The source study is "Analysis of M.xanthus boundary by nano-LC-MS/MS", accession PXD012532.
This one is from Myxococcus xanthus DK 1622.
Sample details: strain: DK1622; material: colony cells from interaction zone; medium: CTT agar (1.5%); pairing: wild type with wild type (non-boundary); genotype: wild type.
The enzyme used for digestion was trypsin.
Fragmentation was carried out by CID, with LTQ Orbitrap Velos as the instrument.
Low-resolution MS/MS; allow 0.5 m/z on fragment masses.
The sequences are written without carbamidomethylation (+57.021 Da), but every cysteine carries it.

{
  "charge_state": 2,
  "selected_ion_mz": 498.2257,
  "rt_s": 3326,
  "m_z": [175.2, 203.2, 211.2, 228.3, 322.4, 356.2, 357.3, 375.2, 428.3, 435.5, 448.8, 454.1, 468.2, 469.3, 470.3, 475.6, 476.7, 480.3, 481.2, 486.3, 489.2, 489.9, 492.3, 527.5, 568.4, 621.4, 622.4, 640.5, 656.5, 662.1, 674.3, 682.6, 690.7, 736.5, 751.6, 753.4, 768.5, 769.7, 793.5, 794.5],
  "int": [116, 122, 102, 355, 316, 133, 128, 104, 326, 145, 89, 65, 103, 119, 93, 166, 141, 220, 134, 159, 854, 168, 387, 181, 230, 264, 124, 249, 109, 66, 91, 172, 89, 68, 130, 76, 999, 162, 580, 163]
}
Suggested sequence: SDGDEGLFR (99%)
Modifications: none; Chemical formula: C41H62N12O17; Matched intensity: 42%; Bond coverage: 7 of 8; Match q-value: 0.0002; Species: Myxococcus xanthus; Measured neutral mass: 994.437 Da; Stretches of unproven order: S1-D2
Assigned peaks: {"precursor-H2O++": 489.2, "y7+": 793.5, "y4+": 492.3, "y2+": 322.4, "y5+": 621.4, "y7+ M+1": 794.5, "b5-H2O+": 486.3, "y3+": 435.5, "y5+ M+1": 622.4, "b2+": 203.2, "y1+": 175.2, "b4+": 375.2, "b7+": 674.3, "y6+": 736.5}